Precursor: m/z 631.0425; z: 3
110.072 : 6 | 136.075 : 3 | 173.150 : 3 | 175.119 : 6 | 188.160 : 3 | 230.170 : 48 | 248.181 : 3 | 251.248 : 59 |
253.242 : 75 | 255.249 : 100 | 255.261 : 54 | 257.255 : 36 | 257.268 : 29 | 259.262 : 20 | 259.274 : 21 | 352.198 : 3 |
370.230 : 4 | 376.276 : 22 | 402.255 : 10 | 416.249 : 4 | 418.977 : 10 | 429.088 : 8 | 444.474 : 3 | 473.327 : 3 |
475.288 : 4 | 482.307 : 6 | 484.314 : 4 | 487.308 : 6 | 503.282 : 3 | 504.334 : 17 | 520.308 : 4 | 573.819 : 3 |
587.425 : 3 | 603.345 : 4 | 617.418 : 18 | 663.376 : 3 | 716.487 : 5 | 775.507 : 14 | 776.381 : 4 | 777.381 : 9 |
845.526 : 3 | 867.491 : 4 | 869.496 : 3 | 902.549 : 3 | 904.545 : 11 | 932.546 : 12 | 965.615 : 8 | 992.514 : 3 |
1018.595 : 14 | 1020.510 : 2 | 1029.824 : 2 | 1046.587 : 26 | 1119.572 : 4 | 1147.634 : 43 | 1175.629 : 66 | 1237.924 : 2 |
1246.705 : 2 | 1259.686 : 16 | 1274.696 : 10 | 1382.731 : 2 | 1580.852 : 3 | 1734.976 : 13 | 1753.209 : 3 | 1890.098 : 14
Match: [+229.1629]-K[+229.1629]SEENEVLQK[+229.1629]
Chance of being right: 99%
Modified residues: a TMT 6/10/11-plex tag on the N-terminus, a TMT 6/10/11-plex tag on K1 and a TMT 6/10/11-plex tag on K10 | Calculated mass: 1890.1031 Da | Mass error: +1.4 ppm | Backbone bonds with an ion: 8 of 9 | Measured neutral mass: 1890.106 Da | Order taken from the database: S2-E3
Identified fragments: 376.28 is y_1; 504.33 is y_2; 617.42 is y_3; 716.49 is y_4; 845.53 is y_5; 587.43 is b_1; 402.26 is b_3(2+); 932.55 is b_4; 1046.59 is b_5; 1175.63 is b_6; 1274.70 is b_7; 487.31 is y_2-NH3; 775.51 is a_3; 904.55 is a_4; 1018.60 is a_5; 1147.63 is a_6; 1246.71 is a_7; 230.17 is whole tag

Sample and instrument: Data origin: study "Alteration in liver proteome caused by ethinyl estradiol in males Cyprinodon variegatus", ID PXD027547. In terms of species, the sample is from Cyprinodon variegatus. Enzymatic digestion was performed using trypsin. Acquisition instrument: LTQ Orbitrap Elite.